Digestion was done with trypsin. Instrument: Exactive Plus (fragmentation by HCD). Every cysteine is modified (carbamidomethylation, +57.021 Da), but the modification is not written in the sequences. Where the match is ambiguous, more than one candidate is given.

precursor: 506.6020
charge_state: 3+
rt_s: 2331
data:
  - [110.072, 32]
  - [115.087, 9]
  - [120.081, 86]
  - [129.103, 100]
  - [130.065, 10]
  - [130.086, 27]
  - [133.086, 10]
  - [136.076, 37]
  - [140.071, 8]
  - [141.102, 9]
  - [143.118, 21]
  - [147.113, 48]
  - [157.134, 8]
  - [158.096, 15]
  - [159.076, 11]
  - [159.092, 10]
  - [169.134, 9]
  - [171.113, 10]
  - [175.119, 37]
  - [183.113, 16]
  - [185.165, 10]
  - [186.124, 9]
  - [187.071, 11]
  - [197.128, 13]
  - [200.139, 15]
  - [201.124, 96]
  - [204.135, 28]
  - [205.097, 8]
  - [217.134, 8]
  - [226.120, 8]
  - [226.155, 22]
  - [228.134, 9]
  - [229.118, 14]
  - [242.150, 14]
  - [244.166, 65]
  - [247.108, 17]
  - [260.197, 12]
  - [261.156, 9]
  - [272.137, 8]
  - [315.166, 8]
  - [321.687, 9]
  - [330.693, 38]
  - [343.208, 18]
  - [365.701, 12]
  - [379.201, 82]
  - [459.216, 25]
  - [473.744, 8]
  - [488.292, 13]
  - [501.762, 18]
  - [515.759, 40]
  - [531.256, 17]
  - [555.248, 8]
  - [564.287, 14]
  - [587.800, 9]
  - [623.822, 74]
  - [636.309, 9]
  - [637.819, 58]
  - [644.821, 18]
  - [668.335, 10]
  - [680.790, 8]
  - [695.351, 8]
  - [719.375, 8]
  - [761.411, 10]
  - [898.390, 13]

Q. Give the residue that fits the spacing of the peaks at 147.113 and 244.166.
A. Gap 97.053: proline (P), residue mass 97.053.

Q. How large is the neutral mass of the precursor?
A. Taking the proton mass 1.00728 off the m/z and then multiplying by 3 gives 1516.784 Da.

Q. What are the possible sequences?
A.
1. RDTIRDCIPFPK - 99%

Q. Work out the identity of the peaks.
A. y1 at 147.113, y2 at 244.166, y4 at 488.292, b2 at 272.137, b5 2+ at 321.687, b6 2+ at 379.201, b7 2+ at 459.216, b8 2+ at 515.759, b9 2+ at 564.287, b10 2+ at 637.819, y1-H2O at 129.103, y1-NH3 at 130.086, y2-H2O at 226.155, immonium F at 120.081